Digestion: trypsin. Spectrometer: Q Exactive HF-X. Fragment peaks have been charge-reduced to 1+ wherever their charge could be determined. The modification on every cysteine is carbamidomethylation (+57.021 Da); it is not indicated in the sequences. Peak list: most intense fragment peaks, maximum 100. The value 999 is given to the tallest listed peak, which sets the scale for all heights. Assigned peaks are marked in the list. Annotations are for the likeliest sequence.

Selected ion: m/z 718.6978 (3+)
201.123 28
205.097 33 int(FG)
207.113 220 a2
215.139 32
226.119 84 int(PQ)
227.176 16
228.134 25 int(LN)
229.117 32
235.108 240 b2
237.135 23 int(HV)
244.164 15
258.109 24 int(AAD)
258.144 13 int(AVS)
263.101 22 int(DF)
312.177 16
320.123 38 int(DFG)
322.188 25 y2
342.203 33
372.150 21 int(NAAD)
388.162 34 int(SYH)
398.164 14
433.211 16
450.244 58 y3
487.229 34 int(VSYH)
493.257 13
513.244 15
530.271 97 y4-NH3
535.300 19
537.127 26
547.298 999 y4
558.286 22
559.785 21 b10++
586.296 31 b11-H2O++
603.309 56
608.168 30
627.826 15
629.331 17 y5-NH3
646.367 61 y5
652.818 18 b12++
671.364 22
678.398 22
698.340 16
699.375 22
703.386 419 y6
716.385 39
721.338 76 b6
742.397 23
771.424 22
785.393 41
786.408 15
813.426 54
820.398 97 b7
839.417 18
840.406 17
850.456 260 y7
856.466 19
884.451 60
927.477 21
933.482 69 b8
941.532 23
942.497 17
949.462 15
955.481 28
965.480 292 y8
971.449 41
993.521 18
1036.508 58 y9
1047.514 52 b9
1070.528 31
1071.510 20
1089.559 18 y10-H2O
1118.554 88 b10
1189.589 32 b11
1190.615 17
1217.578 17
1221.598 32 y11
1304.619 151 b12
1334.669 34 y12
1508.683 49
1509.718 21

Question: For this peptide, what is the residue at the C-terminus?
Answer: Arginine, R.

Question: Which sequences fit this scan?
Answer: YAVSYHVLNAADFGVPQFR
Estimated probability: 99%

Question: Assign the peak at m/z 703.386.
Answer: Peak at m/z 703.386, assigned y6: the last 6 residues (GVPQFR), charge 1+.

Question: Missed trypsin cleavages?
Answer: It has none.

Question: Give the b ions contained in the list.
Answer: b2, b6, b7, b8, b9, b10, b11 and b12.

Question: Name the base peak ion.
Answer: Ion: y4. m/z: 547.298. Corresponds to the last 4 residues (PQFR), charge 1+.